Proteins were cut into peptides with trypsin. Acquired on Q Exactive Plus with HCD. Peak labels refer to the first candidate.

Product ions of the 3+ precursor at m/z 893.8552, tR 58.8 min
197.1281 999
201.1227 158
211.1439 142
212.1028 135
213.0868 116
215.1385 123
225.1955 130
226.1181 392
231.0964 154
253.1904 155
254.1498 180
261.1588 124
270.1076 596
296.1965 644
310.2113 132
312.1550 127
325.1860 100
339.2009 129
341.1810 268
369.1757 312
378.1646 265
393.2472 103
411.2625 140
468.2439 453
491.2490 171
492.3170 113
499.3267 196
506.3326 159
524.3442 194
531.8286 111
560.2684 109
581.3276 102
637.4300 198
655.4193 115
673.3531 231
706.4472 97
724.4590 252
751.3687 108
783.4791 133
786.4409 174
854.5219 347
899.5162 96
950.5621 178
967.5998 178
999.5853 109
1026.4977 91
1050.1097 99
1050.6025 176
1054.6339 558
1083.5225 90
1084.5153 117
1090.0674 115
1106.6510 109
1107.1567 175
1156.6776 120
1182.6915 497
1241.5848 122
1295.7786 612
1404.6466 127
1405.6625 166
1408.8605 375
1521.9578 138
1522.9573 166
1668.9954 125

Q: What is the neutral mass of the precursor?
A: That works out to 2678.544 Da: (m/z − 1.00728) × 3.

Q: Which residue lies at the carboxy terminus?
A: Lysine, i.e. K.

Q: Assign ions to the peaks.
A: y(5) = 499.3267 | y(6) = 655.4193 | y(7) = 783.4791 | y(8) = 854.5219 | y(9) = 967.5998 | y(10) = 1054.6339 | y(11) = 1182.6915 | y(12) = 1295.7786 | y(13) = 1408.8605 | y(14) = 1521.9578 | y(15) = 1668.9954 | y(18)++ = 999.5853 | y(19)++ = 1050.1097 | y(20)++ = 1106.6510 | b(3) = 270.1076 | b(4) = 369.1757 | b(5) = 468.2439 | b(6) = 581.3276 | y(9)-NH3 = 950.5621 | a(4) = 341.1810 | internal PGV = 254.1498 | internal PVV = 296.1965 | internal DPV = 312.1550 | internal TEF = 378.1646 | internal TEFL = 491.2490 | y(19)++ iso1 = 1050.6025 | y(20)++ iso1 = 1107.1567 | y(14) iso1 = 1522.9573

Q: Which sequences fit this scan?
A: GDPVVLTVTEFLILQSLAQRPGVVK - 0.99

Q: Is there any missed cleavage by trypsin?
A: None present.

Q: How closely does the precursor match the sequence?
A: Referenced to the computed m/z of 893.8530, the error is +2.5 ppm.

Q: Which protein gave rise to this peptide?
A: Transcriptional regulatory protein ChvI (LMG27198_35920, A0A9W6GXA4, Methylocystis echinoides), residues 153 to 177; the same sequence is also encoded elsewhere (other genes: 2).

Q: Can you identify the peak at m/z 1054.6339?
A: What appears at m/z 1054.6339 is y(10), namely the last 10 residues (SLAQRPGVVK), charge 1+.